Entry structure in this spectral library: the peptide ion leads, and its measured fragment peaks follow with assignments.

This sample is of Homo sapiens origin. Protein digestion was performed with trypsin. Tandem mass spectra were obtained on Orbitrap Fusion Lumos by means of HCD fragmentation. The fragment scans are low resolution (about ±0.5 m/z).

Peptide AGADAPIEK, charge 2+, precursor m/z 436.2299
101.05(259) = a2+
102.09(82)
110.11(141)
129.12(1000) = b2+ or y1-H2O+
130.08(176)
147.12(178) = y1+
155.08(163)
159.06(54)
175.15(96)
183.12(85)
187.09(129)
200.11(115) = b3+
201.14(70)
211.20(63)
225.21(51)
243.27(48)
244.07(104)
258.15(169) = y2-H2O+
262.06(56)
276.14(168) = y2+
284.26(62)
294.15(60)
301.59(59)
315.11(107) = b4+
340.22(170)
341.23(71)
358.18(50) = a5+
369.12(56)
387.20(51)
401.21(53)
408.22(49)
411.20(51)
414.30(50)
417.92(49)
427.28(100) = parent-H2O++
428.08(72)
468.22(58) = y4-H2O+
474.22(353)
482.31(57)
486.28(582) = y4+
487.27(145) = y4+ isotope
516.30(149)
525.23(49)
526.22(70)
539.43(53)
543.21(47)
557.33(445) = y5+
558.32(159) = y5+ isotope
594.31(53)
595.34(59)
596.19(47)
602.25(74)
610.40(51)
630.29(58)
645.34(105)
654.21(58)
671.29(53)
672.30(480) = y6+
673.29(171) = y6+ isotope
725.36(79)
743.41(206) = y7+
744.37(79) = y7+ isotope
800.38(310) = y8+
801.32(167) = y8+ isotope
Confidence: 99%

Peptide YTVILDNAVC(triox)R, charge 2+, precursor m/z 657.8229
120.13(282)
129.10(318)
130.12(124)
136.05(411)
147.08(133)
175.13(912) = y1+
185.16(306)
187.08(135)
192.18(163)
193.08(94)
199.17(124)
200.08(104)
201.16(127)
213.10(129)
214.13(125)
227.10(231)
228.04(117)
237.09(349) = a2+
242.15(96)
243.16(98)
244.03(121)
247.14(498) = b2-H2O+
265.10(240) = b2+
298.14(209)
299.07(134)
314.07(115)
326.11(1000) = y2+
327.08(111)
341.09(99)
344.24(94)
346.13(714) = b3-H2O+
347.25(135)
355.17(806)
356.22(264)
360.17(98)
364.12(160) = b3+
425.13(340) = y3+
426.13(169)
449.29(134) = a4+
454.19(312)
455.23(165)
470.25(201)
477.17(124) = b4+
496.19(282) = y4+
610.13(250) = y5+
640.32(132)
648.58(119)
649.34(104)
706.48(110)
707.19(114) = y6-H2O+
708.25(121) = y6-NH3+
725.23(319) = y6+
821.36(105)
838.32(397) = y7+
839.45(199) = y7+ isotope
842.47(94)
843.48(97)
848.64(109)
876.65(119)
939.42(96)
951.39(166) = y8+
952.44(120) = y8+ isotope
996.45(114)
1071.39(120)
Confidence: 90%